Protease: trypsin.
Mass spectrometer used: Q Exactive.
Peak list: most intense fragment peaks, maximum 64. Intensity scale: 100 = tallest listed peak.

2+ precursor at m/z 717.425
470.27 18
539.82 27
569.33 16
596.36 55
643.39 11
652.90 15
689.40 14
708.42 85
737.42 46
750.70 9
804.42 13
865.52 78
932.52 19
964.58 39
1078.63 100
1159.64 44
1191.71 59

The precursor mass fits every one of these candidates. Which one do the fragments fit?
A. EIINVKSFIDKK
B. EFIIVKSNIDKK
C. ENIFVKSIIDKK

Choice A (EIINVKSFIDKK).

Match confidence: 0.99
Fragment assignments:
737.42 → y(6)
865.52 → y(7)
964.58 → y(8)
1078.63 → y(9)
539.82 → y(9)^2+
1191.71 → y(10)
596.36 → y(10)^2+
652.90 → y(11)^2+
470.27 → b(4)
569.33 → b(5)
1159.64 → b(10)
708.42 → precursor-H2O^2+